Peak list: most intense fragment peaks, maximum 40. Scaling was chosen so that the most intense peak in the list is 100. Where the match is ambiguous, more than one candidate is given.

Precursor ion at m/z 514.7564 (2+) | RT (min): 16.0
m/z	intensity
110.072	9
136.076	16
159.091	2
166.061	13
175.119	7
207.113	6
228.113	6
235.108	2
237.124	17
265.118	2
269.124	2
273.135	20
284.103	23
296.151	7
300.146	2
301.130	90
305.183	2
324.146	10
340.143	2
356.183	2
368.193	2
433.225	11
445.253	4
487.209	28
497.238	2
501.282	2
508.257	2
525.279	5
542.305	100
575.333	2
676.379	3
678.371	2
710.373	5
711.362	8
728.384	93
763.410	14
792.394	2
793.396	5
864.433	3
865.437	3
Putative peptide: YHWPGNVR
Confidence: firm
Formula: C48H65N15O11
Mass error: -0.5 ppm
Intensity explained: 78%
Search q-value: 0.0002
Protein's organism: Vibrio cholerae
Measured neutral mass: 1027.498 Da
Peak assignments: 110.072 immonium H, 136.076 immonium Y, 159.091 immonium W, 175.119 y1, 269.124 internal PGN, 273.135 a2, 296.151 internal HW-CO, 301.130 b2, 324.146 internal HW, 356.183 y6-NH3++, 368.193 internal PGNV, 433.225 y7++, 445.253 y4, 487.209 b3, 525.279 y5-NH3, 542.305 y5, 711.362 y6-NH3, 728.384 y6, 865.437 y7

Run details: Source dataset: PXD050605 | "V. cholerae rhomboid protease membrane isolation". Sampled organism(s): Vibrio cholerae O1 biovar El Tor str. N16961. Sample conditions: strain: N16961; material: membrane fraction; fraction: gel band 10. Protease for the digest: trypsin. MS instrument: Orbitrap Fusion Lumos.